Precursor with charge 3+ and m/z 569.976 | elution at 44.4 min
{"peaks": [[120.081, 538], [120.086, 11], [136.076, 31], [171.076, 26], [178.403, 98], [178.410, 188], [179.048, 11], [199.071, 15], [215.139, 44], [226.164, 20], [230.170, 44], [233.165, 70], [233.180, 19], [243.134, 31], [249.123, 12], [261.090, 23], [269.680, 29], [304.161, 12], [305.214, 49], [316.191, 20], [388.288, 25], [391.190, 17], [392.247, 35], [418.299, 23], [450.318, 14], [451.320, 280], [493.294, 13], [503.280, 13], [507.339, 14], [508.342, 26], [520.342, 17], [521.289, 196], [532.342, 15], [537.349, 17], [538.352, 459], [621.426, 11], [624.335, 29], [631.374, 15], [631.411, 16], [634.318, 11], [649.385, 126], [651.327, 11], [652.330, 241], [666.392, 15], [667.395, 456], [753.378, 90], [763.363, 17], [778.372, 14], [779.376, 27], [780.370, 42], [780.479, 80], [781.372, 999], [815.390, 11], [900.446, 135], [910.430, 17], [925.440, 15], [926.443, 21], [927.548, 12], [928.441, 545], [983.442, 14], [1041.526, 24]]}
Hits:
1) [TMTpro]-SEMEFIESK[TMTpro] (prob. 0.99)
Modified residues: a TMTpro tag on the N-terminus and a TMTpro tag on K9
Chemical formula: C63[13C]14H124N12[15N]4O24S
Monoisotopic mass: 1706.9046 Da
Backbone bonds with an ion: 8 of 8
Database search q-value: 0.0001
Source protein: Nuclear receptor corepressor 2 (NCOR2, Q9Y618)
Species: Homo sapiens
Residues the ladder does not order: none
Ions assigned: 781.372 = b(4) | 928.441 = b(5) | 120.081 = F immonium | 538.352 = y(2) | 667.395 = y(3) | 451.320 = y(1) | 652.330 = b(3) | 521.289 = b(2) | 900.446 = a(5) | 649.385 = y(3)-H2O | 753.378 = a(4) | 780.479 = y(4) | 305.214 = cleaved tag | 215.139 = internal IE-CO | 392.247 = b(1) | 243.134 = internal IE | 269.680 = y(2)²⁺ | 624.335 = a(3) | 1041.526 = b(6) | 261.090 = internal EM | 226.164 = y(1)²⁺ | 910.430 = b(5)-H2O | 763.363 = b(4)-H2O | 520.342 = y(2)-H2O | 503.280 = b(2)-H2O | 493.294 = a(2) | 927.548 = y(5) | 634.318 = b(3)-H2O

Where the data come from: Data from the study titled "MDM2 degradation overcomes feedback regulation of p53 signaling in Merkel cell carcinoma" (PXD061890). organism=Homo sapiens. Proteolysis was carried out with trypsin. Fragmentation was carried out by HCD, with Orbitrap Fusion Lumos as the instrument.